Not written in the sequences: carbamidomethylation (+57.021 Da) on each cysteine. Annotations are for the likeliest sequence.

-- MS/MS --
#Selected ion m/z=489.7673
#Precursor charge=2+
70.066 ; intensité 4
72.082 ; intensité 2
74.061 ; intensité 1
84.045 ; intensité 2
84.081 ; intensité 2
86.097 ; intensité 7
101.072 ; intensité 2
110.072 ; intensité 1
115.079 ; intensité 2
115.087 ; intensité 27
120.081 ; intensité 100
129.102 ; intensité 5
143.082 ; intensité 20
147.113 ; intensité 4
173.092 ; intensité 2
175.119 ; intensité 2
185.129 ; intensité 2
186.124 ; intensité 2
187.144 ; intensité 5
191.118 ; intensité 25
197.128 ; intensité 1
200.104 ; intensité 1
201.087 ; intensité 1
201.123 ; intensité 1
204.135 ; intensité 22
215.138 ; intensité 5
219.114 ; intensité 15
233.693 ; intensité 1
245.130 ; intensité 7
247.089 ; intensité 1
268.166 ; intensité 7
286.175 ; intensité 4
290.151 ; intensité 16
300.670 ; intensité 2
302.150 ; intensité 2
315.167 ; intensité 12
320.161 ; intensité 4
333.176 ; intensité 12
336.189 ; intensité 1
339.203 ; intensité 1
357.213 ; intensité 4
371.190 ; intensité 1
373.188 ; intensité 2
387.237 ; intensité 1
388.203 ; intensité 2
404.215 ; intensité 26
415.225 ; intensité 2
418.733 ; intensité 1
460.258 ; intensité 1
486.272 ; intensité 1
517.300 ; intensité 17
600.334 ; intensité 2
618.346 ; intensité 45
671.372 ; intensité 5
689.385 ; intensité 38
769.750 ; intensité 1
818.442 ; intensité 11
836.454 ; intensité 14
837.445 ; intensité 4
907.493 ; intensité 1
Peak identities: y1 at 147.113 | y2 at 204.135 | y3 at 333.176 | y4 at 404.215 | y5 at 517.300 | y6 at 618.346 | y7 at 689.385 | y8 at 836.454 | y8++ at 418.733 | y9 at 907.493 | b2 at 143.082 | b3 at 290.151 | y1-H2O at 129.102 | y2-H2O at 186.124 | y3-H2O at 315.167 | y6-H2O at 600.334 | y6-H2O++ at 300.670 | y7-H2O at 671.372 | y7-H2O++ at 336.189 | y8-H2O at 818.442 | a2 at 115.087 | internal AT at 173.092 | internal LA at 185.129 | internal TL-CO at 187.144 | internal AF-CO at 191.118 | internal TL-H2O at 197.128 | internal AE at 201.087 | internal TL at 215.138 | internal AF at 219.114 | internal ATL-H2O at 268.166 | internal ATL at 286.175 | internal FAT-H2O at 302.150 | internal FAT at 320.161 | internal ATLA at 357.213 | imm. T at 74.061 | imm. E-H2O at 84.045 | imm. K-NH3 at 84.081 | imm. L/I at 86.097 | imm. F at 120.081
Ranked matches:
1. AAFATLAEGK (prob. 0.99)
Modified residues: none
Theoretical neutral mass: 977.5182 Da
Backbone bonds with an ion: 9 of 9
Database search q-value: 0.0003
Neutral mass: 977.520 Da

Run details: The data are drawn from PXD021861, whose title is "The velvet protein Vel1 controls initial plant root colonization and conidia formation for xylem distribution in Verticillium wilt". Sample source (organism): Verticillium dahliae JR2. Sample details: strain: JR2; material: mycelium; medium: potato dextrose medium; time: 72 h growth; extract: GFP-Trap affinity pull-down. The digesting enzyme was trypsin. Mass spectrometer used: Q Exactive HF. The software merged each recognised isotope cluster into one peak at charge 1.